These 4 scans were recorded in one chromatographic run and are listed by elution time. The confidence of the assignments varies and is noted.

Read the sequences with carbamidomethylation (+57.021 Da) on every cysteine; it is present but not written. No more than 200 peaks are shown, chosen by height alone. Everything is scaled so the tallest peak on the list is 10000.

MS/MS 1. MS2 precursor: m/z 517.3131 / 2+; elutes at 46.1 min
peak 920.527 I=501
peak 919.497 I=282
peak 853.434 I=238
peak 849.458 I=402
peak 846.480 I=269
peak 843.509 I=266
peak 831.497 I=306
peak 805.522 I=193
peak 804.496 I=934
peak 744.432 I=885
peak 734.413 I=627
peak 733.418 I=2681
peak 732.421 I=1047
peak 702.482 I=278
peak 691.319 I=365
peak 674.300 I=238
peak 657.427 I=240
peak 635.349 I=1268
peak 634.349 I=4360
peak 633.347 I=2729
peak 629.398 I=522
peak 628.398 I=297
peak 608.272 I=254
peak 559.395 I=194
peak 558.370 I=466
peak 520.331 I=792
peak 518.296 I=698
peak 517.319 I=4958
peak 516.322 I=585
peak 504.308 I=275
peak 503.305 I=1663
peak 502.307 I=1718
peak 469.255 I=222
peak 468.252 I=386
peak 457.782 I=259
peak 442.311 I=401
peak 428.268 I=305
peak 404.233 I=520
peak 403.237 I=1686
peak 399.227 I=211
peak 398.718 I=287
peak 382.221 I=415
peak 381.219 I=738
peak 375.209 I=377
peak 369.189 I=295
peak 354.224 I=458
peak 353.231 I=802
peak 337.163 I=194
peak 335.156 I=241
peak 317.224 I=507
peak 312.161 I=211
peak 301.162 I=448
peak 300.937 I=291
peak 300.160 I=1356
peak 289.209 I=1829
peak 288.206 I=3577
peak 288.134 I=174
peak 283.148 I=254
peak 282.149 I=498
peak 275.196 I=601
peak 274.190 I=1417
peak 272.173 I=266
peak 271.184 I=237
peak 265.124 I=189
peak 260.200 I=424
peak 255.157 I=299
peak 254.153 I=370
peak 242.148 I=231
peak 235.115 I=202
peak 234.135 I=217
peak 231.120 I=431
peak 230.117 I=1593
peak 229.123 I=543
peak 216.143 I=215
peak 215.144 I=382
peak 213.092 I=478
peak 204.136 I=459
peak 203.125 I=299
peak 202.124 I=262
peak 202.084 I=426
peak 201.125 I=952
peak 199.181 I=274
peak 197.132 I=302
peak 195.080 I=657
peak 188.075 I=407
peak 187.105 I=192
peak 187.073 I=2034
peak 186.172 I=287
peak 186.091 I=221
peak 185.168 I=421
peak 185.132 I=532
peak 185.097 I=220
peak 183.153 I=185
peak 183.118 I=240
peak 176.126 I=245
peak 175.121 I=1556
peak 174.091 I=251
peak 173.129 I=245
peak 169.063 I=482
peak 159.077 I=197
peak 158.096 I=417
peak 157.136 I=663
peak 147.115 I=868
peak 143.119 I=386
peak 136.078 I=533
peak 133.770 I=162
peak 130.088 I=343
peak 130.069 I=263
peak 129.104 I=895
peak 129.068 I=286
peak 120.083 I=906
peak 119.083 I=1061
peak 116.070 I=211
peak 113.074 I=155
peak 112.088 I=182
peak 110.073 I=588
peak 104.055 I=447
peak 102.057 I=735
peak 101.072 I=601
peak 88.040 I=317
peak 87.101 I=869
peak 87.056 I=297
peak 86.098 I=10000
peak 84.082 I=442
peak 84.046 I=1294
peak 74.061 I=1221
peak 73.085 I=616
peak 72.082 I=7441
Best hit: TQFVGAIIGK
Confidence: 0.75
Neutral mass: 1032.612 Da
Fragment assignments: 72.08: Imm-V, 73.09: Imm-V iso1, 74.06: a1, 84.05: Imm-Q-17, 84.08: Imm-K-17, 86.10: Imm-L/I, 87.10: Imm-L/I iso1, 101.07: Imm-Q, 120.08: Imm-F, 129.10: y1-18, 130.09: y1-17, 147.12: y1, 202.12: a2, 204.14: y2, 213.09: b2-17, 230.12: b2, 231.12: b2 iso1, 317.22: y3, 375.21: int QFV, 558.37: y6

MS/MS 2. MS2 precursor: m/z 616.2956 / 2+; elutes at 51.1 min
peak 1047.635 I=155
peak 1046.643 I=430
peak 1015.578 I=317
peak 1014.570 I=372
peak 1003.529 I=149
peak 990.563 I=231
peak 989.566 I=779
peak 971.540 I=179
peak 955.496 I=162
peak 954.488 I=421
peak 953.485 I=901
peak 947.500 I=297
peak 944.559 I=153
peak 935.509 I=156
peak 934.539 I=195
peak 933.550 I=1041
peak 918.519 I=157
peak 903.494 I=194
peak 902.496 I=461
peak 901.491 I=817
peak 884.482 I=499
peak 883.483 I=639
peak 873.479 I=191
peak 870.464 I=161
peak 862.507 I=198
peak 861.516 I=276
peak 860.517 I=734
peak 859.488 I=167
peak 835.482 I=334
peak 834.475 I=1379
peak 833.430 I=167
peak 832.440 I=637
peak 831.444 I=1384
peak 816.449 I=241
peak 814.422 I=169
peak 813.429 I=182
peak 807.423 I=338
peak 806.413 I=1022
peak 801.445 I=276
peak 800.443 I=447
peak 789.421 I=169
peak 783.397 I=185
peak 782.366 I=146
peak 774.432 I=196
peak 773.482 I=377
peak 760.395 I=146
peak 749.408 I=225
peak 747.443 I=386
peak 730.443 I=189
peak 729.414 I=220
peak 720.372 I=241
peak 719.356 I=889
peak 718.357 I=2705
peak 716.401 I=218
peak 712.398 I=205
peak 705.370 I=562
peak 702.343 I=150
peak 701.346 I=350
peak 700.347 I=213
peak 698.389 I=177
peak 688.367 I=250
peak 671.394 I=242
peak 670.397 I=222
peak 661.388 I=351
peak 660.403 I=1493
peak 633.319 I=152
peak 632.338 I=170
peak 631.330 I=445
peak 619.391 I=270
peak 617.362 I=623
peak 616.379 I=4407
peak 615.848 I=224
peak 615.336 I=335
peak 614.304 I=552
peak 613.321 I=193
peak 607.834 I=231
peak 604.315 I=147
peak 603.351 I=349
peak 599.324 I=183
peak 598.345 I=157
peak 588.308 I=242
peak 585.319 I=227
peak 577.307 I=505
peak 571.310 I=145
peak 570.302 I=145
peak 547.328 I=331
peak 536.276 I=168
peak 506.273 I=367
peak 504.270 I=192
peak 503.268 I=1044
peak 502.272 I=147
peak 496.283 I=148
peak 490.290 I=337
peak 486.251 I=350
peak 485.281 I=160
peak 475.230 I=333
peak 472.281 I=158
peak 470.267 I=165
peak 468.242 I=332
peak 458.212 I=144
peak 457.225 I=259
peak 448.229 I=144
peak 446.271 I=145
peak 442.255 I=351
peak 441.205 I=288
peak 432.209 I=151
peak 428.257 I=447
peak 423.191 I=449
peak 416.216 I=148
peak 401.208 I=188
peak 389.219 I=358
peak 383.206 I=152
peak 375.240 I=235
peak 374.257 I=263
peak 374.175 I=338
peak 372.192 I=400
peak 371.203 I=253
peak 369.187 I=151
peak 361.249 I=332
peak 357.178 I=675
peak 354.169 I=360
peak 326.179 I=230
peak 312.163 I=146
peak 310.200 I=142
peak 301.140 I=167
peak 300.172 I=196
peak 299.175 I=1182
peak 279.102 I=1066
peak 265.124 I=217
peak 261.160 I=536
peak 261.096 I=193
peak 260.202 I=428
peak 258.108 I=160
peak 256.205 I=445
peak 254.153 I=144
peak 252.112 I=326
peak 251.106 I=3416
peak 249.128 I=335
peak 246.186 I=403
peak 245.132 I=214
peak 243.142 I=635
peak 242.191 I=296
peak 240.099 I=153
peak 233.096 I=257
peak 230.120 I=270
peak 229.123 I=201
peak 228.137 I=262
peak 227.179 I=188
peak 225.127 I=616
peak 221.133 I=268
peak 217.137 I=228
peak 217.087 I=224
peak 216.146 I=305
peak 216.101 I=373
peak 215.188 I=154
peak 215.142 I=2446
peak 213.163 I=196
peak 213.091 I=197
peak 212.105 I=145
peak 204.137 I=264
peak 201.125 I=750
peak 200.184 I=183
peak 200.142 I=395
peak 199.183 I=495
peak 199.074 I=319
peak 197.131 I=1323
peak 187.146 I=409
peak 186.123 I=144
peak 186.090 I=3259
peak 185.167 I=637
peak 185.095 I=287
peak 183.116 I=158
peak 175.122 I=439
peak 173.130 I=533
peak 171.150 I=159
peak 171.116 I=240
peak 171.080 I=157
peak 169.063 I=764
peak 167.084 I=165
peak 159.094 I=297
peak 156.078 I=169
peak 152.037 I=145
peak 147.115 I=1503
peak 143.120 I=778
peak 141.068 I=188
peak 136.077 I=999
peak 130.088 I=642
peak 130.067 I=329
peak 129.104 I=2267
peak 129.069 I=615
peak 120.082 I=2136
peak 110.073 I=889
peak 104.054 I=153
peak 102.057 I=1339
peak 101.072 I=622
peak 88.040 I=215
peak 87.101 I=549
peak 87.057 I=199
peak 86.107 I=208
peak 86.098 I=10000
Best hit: DYFTQAMEVK
Confidence: 0.95
Molecular formula: C55H82N12O18S
Protein match: Leucine-rich PPR motif-containing protein, mitochondrial (LRPPRC, P42704)
Neutral mass: 1230.577 Da
Fragment assignments: 88.04: a1, 101.07: Imm-Q, 102.06: Imm-E, 104.05: Imm-M, 120.08: Imm-F, 129.10: y1-18, 130.09: y1-17, 136.08: Imm-Y, 147.12: y1, 246.19: y2, 251.11: a2, 252.11: a2 iso1, 279.10: b2, 468.24: y8-18^2, 506.27: y4, 577.31: y5, 705.37: y6, 806.41: y7, 807.42: y7 iso1, 953.49: y8, 954.49: y8 iso1, 955.50: y8 iso2

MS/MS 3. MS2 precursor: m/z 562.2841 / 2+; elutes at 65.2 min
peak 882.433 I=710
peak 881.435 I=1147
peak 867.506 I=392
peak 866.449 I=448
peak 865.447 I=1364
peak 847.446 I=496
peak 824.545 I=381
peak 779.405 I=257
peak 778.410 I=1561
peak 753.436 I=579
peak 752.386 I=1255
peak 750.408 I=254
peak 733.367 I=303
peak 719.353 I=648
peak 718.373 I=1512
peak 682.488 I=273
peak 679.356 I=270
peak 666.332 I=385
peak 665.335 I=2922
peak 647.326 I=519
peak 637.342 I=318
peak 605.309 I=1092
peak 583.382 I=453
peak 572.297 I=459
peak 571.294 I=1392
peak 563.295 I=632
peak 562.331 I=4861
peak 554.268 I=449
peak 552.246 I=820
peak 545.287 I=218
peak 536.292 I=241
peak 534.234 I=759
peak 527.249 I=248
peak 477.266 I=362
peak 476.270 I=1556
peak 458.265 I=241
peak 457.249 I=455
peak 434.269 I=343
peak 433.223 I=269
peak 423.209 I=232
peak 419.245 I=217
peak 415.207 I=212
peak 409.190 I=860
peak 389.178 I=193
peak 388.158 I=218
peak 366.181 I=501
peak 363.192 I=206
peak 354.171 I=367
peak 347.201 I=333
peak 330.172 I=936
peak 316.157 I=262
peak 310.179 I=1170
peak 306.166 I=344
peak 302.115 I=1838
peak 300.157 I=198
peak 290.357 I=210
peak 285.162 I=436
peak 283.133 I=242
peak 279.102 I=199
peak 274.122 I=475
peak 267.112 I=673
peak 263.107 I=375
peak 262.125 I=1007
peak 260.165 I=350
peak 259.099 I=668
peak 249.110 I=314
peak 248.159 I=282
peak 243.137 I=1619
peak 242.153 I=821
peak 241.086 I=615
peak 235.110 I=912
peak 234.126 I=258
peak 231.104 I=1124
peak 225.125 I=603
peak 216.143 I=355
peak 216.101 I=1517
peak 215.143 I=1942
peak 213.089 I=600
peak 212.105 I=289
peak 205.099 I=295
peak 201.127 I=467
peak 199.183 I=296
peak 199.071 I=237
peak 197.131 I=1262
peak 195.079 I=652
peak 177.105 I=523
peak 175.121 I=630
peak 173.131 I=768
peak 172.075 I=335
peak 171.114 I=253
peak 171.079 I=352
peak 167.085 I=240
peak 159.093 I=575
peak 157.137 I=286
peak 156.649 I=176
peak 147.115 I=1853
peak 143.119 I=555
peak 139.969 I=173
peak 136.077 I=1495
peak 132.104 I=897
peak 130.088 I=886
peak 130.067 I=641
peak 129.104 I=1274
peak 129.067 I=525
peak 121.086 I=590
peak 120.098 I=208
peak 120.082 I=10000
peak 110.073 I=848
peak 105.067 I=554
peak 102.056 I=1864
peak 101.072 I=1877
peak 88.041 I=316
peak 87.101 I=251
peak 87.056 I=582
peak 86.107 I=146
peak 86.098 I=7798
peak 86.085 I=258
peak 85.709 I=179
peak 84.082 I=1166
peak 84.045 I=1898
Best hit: EIEFEGLMR
Confidence: 0.90
Molecular formula: C49H78N12O16S
Protein match: Gamma-adducin (ADD3, Q9UEY8)
Neutral mass: 1122.554 Da
Fragment assignments: 84.05: Imm-E-18, 86.10: Imm-L/I, 87.10: Imm-L/I iso1, 102.06: a1, 120.08: Imm-F, 121.09: Imm-F iso1, 175.12: y1, 215.14: a2, 225.13: b2-18, 243.14: b2, 300.16: int EGL, 306.17: y2, 354.17: b3-18, 419.25: y3, 476.27: y4, 605.31: y5, 752.39: y6, 881.44: y7, 882.43: y7 iso1

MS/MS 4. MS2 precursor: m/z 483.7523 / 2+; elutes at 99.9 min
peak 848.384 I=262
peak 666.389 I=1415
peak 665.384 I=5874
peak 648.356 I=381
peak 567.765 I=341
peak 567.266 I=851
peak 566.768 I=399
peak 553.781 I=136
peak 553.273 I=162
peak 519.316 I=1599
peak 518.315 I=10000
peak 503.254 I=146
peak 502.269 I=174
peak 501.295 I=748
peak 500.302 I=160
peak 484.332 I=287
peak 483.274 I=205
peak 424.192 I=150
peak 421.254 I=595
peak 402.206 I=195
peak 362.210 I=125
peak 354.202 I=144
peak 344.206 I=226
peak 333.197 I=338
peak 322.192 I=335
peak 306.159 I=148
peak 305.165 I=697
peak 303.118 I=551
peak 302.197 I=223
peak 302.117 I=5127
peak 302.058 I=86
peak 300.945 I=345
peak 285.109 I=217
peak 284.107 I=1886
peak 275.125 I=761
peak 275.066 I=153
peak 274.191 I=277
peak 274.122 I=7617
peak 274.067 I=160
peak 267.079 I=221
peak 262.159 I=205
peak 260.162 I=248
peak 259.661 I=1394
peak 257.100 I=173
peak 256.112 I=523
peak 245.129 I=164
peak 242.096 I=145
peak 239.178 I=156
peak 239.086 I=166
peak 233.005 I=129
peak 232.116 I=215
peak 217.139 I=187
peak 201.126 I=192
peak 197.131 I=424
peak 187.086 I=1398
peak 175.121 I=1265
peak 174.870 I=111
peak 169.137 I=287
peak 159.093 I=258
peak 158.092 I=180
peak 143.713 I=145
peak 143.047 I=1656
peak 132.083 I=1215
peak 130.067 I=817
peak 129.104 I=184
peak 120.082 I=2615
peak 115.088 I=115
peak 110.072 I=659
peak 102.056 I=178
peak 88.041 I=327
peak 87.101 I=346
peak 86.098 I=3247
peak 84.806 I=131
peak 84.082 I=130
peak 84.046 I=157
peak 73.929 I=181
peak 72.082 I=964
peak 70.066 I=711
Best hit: DWFPVFR
Confidence: 0.98
Molecular formula: C49H63N11O10
Protein match: Transmembrane protein 43 (TMEM43, Q9BTV4)
Neutral mass: 965.490 Da
Fragment assignments: 70.07: Imm-P, 72.08: Imm-V, 88.04: a1, 120.08: Imm-F, 158.09: y1-17, 159.09: Imm-W, 169.14: int PV-28, 175.12: y1, 197.13: int PV, 259.66: y4^2, 260.16: y4^2 iso1, 274.12: a2, 275.13: a2 iso1, 284.11: b2-18, 285.11: b2-18 iso1, 302.12: b2, 303.12: b2 iso1, 305.17: y2-17, 322.19: y2, 333.20: y5^2, 500.30: y4-18, 518.32: y4, 519.32: y4 iso1, 648.36: y5-17, 665.38: y5, 666.39: y5 iso1

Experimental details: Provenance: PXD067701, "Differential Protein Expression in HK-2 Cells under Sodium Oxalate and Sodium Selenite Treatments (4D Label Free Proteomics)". Organism(s): Homo sapiens. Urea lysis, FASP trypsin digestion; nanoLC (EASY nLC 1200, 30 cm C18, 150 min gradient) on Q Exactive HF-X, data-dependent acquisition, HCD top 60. Recorded for this sample: strain: HK-2; material: cells; treatment: sodium oxalate. Protein digestion was performed with trypsin. For these spectra the fragmentation method was HCD.